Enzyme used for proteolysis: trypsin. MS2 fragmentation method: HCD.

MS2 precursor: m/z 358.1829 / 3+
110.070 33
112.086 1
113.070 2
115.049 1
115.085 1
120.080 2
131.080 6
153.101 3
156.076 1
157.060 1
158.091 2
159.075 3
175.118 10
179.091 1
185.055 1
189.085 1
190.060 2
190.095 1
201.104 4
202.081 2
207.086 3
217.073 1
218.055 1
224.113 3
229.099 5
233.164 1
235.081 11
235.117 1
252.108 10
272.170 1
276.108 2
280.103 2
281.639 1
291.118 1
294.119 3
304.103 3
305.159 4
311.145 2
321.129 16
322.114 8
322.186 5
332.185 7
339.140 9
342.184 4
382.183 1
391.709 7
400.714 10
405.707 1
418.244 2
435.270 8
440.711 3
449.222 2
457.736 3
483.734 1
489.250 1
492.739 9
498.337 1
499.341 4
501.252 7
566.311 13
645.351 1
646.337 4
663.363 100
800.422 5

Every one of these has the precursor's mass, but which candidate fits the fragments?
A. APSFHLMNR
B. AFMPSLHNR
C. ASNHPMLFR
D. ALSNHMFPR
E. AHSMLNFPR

Result: C, ASNHPMLFR.

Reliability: 0.99
Assigned peaks:
m/z 175.118: y1
m/z 322.186: y2
m/z 435.270: y3
m/z 566.311: y4
m/z 663.363: y5
m/z 332.185: y5 2+
m/z 800.422: y6
m/z 400.714: y6 2+
m/z 457.736: y7 2+
m/z 501.252: y8 2+
m/z 159.075: b2
m/z 158.091: y1-NH3
m/z 305.159: y2-NH3
m/z 418.244: y3-NH3
m/z 646.337: y5-NH3
m/z 449.222: y7-NH3 2+
m/z 492.739: y8-NH3 2+
m/z 440.711: b8-H2O 2+
m/z 131.080: a2
m/z 201.104: int PM-CO
m/z 202.081: int SN
m/z 224.113: int NH-CO
m/z 229.099: int PM
m/z 235.117: int HP
m/z 252.108: int NH
m/z 321.129: int SNH-H2O
m/z 339.140: int SNH
m/z 342.184: int PML
m/z 489.250: int PMLF
m/z 110.070: imm. H
m/z 112.086: imm. R-NH3
m/z 120.080: imm. F